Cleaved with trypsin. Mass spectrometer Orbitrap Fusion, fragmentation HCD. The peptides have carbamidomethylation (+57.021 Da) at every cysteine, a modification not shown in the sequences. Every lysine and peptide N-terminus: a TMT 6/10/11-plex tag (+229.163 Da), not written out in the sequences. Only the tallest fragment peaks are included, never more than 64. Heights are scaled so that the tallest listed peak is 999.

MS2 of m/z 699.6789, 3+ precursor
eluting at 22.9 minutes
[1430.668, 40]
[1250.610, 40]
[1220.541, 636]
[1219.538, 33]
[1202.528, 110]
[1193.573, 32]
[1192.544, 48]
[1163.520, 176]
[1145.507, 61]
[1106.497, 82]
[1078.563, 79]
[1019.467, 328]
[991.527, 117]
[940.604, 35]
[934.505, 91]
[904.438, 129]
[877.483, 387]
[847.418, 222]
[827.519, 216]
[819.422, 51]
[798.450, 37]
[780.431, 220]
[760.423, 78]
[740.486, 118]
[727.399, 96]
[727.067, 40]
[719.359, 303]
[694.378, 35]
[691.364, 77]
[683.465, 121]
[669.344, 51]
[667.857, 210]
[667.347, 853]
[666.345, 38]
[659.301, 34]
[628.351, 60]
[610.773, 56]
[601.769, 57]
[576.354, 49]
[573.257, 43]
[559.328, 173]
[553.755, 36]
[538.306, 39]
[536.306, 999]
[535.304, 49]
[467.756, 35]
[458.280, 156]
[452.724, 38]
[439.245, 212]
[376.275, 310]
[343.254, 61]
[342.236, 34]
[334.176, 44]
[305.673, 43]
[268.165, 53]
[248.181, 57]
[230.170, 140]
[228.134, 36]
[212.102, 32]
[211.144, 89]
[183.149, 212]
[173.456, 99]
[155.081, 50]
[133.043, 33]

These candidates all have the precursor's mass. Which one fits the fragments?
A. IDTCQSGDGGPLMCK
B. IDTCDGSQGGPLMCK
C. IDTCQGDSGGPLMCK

The answer is C. The b and y ions that match come to 20 for A, 18 for B and 23 for C.

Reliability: secure, 99%
Peak identities: 133.043 -> Imm-C(cam); 155.081 -> internal-GP; 183.149 -> internal-PL-28; 211.144 -> internal-PL; 212.102 -> internal-GGP; 230.170 -> tag ion; 268.165 -> internal-GPL; 334.176 -> y3^2+; 343.254 -> b1; 376.275 -> y1; 439.245 -> y5^2+; 458.280 -> b2; 467.756 -> y6^2+; 536.306 -> y2; 559.328 -> b3; 667.347 -> y3; 691.364 -> a4; 719.359 -> b4; 780.431 -> y4; 819.422 -> a5; 847.418 -> b5; 877.483 -> y5; 904.438 -> b6; 934.505 -> y6; 991.527 -> y7; 1019.467 -> b7; 1078.563 -> y8; 1106.497 -> b8; 1145.507 -> b9-18; 1163.520 -> b9; 1192.544 -> a10; 1202.528 -> b10-18; 1220.541 -> b10; 1250.610 -> y10; 1430.668 -> b12